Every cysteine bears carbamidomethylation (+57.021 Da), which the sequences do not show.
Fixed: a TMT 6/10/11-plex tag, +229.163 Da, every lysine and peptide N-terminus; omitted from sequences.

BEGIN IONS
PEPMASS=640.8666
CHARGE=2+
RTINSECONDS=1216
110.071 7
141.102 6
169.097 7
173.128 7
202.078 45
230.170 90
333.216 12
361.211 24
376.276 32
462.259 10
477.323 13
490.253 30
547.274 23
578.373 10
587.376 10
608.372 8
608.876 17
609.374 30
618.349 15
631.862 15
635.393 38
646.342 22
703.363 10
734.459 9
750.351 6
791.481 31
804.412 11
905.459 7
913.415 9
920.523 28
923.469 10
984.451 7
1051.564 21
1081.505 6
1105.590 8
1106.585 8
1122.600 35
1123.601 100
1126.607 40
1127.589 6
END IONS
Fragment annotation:
376.276 → y1 +K
477.323 → y2 +T
578.373 → y3 +T
635.393 → y4 +G
734.459 → y5 +V
791.481 → y6 +G
920.523 → y7 +E
361.211 → b1 +M
490.253 → b2 +E
547.274 → b3 +G
646.342 → b4 +V
703.363 → b5 +G
804.412 → b6 +T
905.459 → b7 +T
333.216 → a1
462.259 → a2
618.349 → a4
631.862 → prec-H2O++
230.170 → whole tag
Peptide matches:
* MEGVGTTK | 99%
Chemical formula: C49[13C]8H99N11[15N]2O17S; Calculated mass: 1279.7212 Da; Error: -2.0 ppm; Bonds covered: 7 of 7; Observed mass: 1279.719 Da

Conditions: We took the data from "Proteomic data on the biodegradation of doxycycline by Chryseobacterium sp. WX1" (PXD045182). Organism(s): Chryseobacterium sp. P567. Sample conditions: strain: WX1; material: cells; time: 24 h; medium: doxycycline degradation medium. Peptides were produced with trypsin as the protease. Precursors were fragmented using HCD; instrument: Orbitrap Exploris 480.